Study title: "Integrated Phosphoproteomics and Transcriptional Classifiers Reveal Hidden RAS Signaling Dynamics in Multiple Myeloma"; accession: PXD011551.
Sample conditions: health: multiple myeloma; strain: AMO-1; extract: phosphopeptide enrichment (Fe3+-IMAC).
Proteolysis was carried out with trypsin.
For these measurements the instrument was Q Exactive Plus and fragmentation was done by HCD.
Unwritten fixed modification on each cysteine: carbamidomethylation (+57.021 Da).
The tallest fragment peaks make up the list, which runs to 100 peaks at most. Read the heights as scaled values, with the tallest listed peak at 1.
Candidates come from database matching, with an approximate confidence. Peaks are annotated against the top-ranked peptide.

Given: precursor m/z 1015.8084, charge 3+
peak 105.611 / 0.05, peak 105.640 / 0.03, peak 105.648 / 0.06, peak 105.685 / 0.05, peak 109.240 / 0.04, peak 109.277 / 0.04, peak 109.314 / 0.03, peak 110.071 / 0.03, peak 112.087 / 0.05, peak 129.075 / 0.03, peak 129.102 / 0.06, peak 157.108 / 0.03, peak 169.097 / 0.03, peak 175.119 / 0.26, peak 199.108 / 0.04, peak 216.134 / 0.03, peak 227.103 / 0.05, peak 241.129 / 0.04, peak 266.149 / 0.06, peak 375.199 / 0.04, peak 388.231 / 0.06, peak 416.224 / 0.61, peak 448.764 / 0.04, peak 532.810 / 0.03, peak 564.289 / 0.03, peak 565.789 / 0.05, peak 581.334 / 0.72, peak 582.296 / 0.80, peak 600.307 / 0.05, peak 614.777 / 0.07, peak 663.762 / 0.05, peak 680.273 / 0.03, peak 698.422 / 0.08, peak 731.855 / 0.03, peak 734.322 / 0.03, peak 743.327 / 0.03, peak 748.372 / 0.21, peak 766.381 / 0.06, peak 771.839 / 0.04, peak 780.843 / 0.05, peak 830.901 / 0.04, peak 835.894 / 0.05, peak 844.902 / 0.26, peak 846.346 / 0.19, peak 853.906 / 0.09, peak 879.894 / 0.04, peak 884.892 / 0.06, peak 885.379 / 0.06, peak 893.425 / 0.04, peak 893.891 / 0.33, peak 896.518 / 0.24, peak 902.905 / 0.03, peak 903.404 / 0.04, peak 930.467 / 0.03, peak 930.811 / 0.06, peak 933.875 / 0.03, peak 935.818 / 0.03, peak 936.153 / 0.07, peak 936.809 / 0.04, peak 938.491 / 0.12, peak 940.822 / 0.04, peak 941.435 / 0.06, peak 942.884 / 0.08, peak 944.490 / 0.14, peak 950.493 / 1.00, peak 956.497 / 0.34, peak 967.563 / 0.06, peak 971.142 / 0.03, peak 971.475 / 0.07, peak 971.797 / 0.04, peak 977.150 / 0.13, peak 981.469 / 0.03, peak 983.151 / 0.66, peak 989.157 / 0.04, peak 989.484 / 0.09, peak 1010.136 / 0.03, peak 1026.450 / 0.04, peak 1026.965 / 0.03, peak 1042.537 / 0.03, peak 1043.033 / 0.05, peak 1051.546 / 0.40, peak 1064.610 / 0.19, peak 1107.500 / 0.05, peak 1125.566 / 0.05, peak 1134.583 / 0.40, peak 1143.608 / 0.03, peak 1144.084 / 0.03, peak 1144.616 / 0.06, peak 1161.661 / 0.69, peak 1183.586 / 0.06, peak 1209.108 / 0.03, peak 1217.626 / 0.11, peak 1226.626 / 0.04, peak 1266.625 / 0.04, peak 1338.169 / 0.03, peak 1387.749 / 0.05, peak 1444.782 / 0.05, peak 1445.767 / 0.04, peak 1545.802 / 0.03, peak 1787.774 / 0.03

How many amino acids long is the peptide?
Number of residues: 28.

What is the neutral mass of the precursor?
By the relation M = (m/z − 1.00728) × 3, M is 3044.403 Da.

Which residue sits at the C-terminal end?
The residue is arginine (R).

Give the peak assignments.
y1 +R at 175.119; y3 +AE at 375.199; y6 +PLL at 698.422; y8 +PT at 896.518; y8++ at 448.764; y9 +A at 967.563; y10 +P at 1064.610; y10++ at 532.810; y11 +P at 1161.661; y11++ at 581.334; y13 +PE at 1387.749; y14 +G at 1444.782; y15 +T at 1545.802; y18++ +RSS at 938.491; y20++ +PE at 1051.546; y22++ +PS[Phospho] at 1183.586; b4 at 416.224; b6 +PS[Phospho] at 680.273; b11++ at 663.762; b17++ at 942.884; y1-H2O at 157.108; y11-NH3 at 1144.616; y20-H2O++ at 1042.537; y20-NH3++ at 1043.033; y22-H3PO4++ at 1134.583; y24-H3PO4++ at 1266.625; b6-H3PO4 at 582.296; b8-H3PO4 at 846.346; b11-H3PO4++ at 614.777; b15-H3PO4++ at 780.843; b17-H3PO4++ at 893.891; b17-H2O++ at 933.875; b20-H3PO4++ at 1026.450; a4 at 388.231; precursor-H3PO4+++ at 983.151; precursor-NH3+++ at 1010.136; PA internal at 169.097; PT internal at 199.108; PE internal at 227.103; PPA internal at 266.149; immonium R-NH3 at 112.087

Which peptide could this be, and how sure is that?
1. SATRPS[Phospho]PS[Phospho]PERSSTGPEPPAPTPLLAER: very likely, 95%

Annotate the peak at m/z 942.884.
The peak at m/z 942.884 belongs to b17++, i.e. the first 17 residues (SATRPSPSPERSSTGPE), charge 2+.